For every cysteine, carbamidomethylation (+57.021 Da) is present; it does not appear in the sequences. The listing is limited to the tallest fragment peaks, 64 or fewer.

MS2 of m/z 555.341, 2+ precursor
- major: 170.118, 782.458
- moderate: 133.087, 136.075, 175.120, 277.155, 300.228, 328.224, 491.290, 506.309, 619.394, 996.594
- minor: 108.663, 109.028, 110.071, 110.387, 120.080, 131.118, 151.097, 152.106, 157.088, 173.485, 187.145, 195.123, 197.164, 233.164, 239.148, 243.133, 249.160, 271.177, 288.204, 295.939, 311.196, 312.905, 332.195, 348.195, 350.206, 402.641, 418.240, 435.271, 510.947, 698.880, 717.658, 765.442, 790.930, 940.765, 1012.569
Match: LK[+86.0368]YLAFLR
Confidence: 90%
Competing matches: nothing close
Mods: hydroxyisobutyrylation on K2
Chemical formula: C55H88N12O12
Backbone bonds with an ion: 7 of 7
Observed mass: 1108.667 Da
Order not fixed by the main ion series: none
Fragment assignments: 175.12 = y1, 288.20 = y2, 435.27 = y3, 506.31 = y4, 619.39 = y5, 782.46 = y6, 996.59 = y7, 328.22 = b2, 491.29 = b3, 271.18 = y2-NH3, 311.20 = b2-NH3, 300.23 = a2, 249.16 = internal YL-CO, 277.16 = internal YL, 332.20 = internal LAF, 348.20 = internal YLA, 120.08 = imm F, 136.08 = imm Y

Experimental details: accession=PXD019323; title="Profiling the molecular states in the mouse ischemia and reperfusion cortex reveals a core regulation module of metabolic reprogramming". The biological material was derived from Mus musculus. The protease used was trypsin. The peptide ions were fragmented by HCD; the mass spectrometer was Q Exactive Plus.